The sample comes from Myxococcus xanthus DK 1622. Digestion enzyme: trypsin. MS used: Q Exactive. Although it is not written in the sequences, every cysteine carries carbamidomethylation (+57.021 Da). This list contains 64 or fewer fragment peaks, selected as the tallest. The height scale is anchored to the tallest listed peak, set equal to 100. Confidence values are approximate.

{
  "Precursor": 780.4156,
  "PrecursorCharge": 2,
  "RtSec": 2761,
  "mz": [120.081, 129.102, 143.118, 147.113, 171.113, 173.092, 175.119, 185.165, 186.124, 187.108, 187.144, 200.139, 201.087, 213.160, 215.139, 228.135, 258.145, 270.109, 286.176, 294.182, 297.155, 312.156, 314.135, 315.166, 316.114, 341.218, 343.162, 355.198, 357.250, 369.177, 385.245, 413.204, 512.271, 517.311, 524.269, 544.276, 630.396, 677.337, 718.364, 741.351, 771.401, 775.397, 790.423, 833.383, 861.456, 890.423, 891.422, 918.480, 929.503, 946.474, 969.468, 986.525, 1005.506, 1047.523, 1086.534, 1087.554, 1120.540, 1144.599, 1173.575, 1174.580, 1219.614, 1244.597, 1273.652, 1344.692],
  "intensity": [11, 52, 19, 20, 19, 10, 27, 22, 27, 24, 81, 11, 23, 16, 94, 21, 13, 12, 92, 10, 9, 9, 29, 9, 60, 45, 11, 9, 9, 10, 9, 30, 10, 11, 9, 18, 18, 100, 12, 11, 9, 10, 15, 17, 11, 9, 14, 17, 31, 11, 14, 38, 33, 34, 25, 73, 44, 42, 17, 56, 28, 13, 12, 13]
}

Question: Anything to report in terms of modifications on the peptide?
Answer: No, none.

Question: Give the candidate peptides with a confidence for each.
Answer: IVQVDSGAIPAGGYGR
Assignment confidence: 0.99

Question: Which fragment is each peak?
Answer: y1 (175.119), a2 (185.165), b2 (213.160), b3 (341.218), QVD internal (343.162), y7 (677.337), p-H2O 2+ (771.401), y8 (790.423), y9 (861.456), y10 (918.480), y11 (1005.506), y12 (1120.540), y13 (1219.614)
Likely also present: TLAVSPVDSQLDANK, 2+, precursor 779.41. Ions: y1 (147.113), b2 (215.139), b3 (286.176), b4 (385.245), y7 (775.397), y8 (890.423), y11 (1173.575)